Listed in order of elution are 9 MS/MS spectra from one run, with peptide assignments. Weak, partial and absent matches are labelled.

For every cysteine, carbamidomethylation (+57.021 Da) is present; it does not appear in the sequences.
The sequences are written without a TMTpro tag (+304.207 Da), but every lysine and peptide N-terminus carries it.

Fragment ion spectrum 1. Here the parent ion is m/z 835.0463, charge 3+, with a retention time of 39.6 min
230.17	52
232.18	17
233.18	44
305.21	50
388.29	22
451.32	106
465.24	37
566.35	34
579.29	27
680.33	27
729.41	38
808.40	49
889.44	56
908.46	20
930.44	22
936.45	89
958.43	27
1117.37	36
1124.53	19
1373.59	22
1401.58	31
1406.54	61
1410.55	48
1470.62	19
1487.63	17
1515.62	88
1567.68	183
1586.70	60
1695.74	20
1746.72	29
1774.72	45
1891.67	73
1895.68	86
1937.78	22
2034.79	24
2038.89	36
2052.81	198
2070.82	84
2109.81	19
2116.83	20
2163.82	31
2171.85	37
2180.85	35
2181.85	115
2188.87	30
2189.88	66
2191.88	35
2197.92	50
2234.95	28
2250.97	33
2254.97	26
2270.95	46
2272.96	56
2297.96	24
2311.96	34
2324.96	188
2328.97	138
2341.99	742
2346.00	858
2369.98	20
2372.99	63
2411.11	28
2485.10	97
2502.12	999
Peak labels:
- y1 +K, 451.32
- y2 +D, 566.35
- y3 +Y, 729.41
- y4 +C, 889.44
- y9, 1470.62
- y10 +P, 1567.68
- y11 +Q, 1695.74
- y14 +NTQ, 2038.89
- b1 +C, 465.24
- b2 +N, 579.29
- b3 +T, 680.33
- b4 +Q, 808.40
- b5 +Q, 936.45
- b9, 1401.58
- b10 +N, 1515.62
- b12 +VC, 1774.72
- b13 +Y, 1937.78
- b14 +D, 2052.81
- b14-H2O, 2034.79
- a5, 908.46
- a9, 1373.59
- a10, 1487.63
- a12, 1746.72
- tag ion, 305.21
Possible identities:
  CNTQQPGCENVCYDK and a sodium ion in place of a proton (+21.982 Da), position not fixed by the fragments (90%)

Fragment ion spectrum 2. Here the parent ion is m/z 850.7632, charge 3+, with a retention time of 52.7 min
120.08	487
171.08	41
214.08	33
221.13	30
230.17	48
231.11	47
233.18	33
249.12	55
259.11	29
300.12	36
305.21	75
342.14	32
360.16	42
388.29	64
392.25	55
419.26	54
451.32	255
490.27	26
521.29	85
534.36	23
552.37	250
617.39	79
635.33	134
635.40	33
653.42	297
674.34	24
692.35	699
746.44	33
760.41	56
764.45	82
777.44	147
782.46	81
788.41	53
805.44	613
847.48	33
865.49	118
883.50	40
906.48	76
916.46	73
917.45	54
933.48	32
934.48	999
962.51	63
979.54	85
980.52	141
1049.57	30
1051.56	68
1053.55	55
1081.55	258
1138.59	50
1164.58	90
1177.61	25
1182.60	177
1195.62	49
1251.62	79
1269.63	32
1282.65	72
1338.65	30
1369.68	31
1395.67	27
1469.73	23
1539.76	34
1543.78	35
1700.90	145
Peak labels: no ion series assigned
Possible identities: not identified

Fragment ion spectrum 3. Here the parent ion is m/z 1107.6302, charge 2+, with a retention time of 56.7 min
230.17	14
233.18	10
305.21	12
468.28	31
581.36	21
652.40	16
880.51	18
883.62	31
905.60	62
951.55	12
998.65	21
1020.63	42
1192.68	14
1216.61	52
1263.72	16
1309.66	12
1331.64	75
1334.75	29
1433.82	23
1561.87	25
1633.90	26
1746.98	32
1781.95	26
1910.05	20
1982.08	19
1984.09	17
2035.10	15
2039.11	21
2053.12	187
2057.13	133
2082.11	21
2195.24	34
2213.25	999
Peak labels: no ion series assigned
Possible identities: unassigned

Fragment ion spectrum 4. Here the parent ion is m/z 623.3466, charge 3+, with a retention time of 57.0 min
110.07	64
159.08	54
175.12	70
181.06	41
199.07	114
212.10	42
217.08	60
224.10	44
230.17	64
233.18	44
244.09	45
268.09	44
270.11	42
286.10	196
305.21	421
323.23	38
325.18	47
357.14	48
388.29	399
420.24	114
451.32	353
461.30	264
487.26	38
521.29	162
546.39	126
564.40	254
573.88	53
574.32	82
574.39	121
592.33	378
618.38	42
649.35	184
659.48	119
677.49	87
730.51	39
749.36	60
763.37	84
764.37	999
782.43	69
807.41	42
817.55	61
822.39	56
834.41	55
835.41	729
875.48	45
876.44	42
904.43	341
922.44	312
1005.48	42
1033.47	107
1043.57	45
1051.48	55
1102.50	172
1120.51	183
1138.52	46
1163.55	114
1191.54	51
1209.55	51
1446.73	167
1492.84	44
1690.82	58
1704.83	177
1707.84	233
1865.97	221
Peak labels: no ion series assigned
Possible identities: not identified

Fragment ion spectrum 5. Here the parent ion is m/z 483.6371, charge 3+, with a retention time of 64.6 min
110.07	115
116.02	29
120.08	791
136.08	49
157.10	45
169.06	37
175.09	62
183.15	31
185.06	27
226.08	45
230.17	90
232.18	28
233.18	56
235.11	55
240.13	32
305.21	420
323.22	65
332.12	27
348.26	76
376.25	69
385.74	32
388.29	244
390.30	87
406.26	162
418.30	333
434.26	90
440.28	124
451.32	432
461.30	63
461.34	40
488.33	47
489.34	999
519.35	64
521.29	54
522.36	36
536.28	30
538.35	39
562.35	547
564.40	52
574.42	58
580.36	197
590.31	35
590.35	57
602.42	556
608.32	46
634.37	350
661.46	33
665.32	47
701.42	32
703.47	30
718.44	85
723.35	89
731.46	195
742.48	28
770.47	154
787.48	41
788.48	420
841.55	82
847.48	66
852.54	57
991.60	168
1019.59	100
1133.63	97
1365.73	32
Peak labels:
- y1 +K, 451.32
- y2 +E[-18.0106], 562.35
- y4 +GV, 718.44
- y5 +E, 847.48
- b1 +L, 418.30
- b2 +A, 489.34
- b3 +L, 602.42
- b4 +E, 731.46
- b5 +G, 788.48
- y4-NH3, 701.42
- b5-H2O, 770.47
- a1, 390.30
- a2, 461.34
- a3, 574.42
- internal-GV, 157.10
- tag ion, 305.21
Possible identities:
  LALEGVE[-18.0106]K (50%)

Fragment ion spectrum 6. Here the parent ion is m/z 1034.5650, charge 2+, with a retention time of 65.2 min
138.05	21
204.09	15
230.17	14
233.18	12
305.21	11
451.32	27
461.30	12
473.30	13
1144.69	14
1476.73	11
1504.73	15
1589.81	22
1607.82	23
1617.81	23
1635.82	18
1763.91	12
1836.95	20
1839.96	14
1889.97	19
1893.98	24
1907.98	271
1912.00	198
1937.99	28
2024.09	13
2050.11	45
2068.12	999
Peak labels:
- y1 +K, 451.32
- y12, 1607.82
- b2 +GV, 461.30
- b12, 1504.73
- b13 +I, 1617.81
- y12-H2O, 1589.81
- a12, 1476.73
- precursor, 2068.12
- tag ion, 305.21
Possible identities:
  GVSCSEVTASSLIK and a sodium ion in place of a proton (+21.982 Da), position not fixed by the fragments (40%)

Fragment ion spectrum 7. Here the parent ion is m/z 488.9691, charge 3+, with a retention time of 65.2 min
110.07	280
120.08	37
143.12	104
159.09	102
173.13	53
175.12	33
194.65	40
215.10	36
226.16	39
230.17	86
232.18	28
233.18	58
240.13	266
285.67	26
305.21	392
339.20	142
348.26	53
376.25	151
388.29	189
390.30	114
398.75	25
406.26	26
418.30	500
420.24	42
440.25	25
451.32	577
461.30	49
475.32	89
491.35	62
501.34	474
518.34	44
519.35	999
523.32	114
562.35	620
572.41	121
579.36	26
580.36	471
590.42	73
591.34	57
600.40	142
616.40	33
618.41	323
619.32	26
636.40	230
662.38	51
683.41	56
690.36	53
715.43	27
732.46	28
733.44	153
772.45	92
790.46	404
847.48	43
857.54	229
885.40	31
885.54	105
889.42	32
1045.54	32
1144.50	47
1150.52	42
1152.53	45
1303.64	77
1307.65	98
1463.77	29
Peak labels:
- y1 +K, 451.32
- y1++, 226.16
- y2 +E[-18.0106], 562.35
- y4 +GL, 732.46
- y5 +D, 847.48
- b1 +L, 418.30
- b2 +T, 519.35
- b3 +V, 618.41
- b4 +D, 733.44
- b5 +G, 790.46
- b2-H2O, 501.34
- b3-H2O, 600.40
- b4-H2O, 715.43
- b5-H2O, 772.45
- b6-H2O, 885.54
- a1, 390.30
- a2, 491.35
- a3, 590.42
- internal-VD, 215.10
- tag ion, 305.21
Possible identities:
  LTVDGLE[-18.0106]K (15%)
  LTVD[-18.0106]GLEK (10%)

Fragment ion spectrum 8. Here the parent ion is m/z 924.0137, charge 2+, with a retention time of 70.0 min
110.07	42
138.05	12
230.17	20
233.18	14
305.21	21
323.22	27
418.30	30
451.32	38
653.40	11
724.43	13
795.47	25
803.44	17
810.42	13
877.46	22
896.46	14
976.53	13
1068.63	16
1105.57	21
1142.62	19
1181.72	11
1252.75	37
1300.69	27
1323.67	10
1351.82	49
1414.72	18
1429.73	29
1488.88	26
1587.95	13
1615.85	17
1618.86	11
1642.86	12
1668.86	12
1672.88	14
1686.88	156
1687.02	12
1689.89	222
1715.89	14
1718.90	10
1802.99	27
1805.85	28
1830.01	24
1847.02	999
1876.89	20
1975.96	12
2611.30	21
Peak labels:
- y1 +K, 451.32
- y7, 1142.62
- y9 +GT, 1300.69
- y10 +E, 1429.73
- b1 +I, 418.30
- precursor, 1847.02
- tag ion, 305.21
Possible identities:
  IEGTPLEAMQK with a sodium ion in place of a proton (+21.982 Da); the site is not settled (40%)

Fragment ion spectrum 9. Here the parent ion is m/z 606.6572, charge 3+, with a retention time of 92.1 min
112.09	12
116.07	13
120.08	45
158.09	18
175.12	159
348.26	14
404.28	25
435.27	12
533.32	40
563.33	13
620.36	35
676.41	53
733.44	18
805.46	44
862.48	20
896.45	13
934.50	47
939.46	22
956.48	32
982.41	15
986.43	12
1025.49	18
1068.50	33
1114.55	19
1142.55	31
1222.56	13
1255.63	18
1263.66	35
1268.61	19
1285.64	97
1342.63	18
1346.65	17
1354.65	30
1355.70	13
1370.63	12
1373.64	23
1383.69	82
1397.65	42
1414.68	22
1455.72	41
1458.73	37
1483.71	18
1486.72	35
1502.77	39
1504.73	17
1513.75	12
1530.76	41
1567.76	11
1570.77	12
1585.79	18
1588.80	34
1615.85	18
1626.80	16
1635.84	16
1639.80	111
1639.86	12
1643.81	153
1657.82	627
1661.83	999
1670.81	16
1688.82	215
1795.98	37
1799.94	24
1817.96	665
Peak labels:
- y1 +R, 175.12
- y3 +FL, 435.27
- y4 +Q, 563.33
- y5 +I, 676.41
- y6 +E, 805.46
- y7 +E[+21.9819], 956.48
- y10 +SLE, 1285.64
- y11 +E, 1414.68
- b1 +V, 404.28
- b2 +E, 533.32
- b3 +S, 620.36
- b4 +L, 733.44
- b5 +E, 862.48
- b7 +E[+21.9819]E, 1142.55
- b8 +I, 1255.63
- b9 +Q, 1383.69
- b10 +F, 1530.76
- y1-NH3, 158.09
- y7-NH3, 939.46
- y8-NH3, 1068.50
- y10-NH3, 1268.61
- y11-NH3, 1397.65
- a7, 1114.55
- a9, 1355.70
- a10, 1502.77
- precursor, 1817.96
- immonium R-NH3, 112.09
- immonium F, 120.08
Possible identities:
  VESLEEEIQFLR with a sodium ion in place of a proton (+21.982 Da); the site is not settled (90%)

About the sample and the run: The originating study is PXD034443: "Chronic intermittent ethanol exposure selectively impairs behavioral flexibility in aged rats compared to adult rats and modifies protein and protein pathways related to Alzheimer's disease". The sample was sourced from Rattus norvegicus. The sample: material: hippocampus; time: aged (70 weeks old at start); tmt mix: ethanol gavage and water gavage rats; fraction: 17. Enzymatic digestion was performed using trypsin. Measurements were performed with Q Exactive HF as the instrument.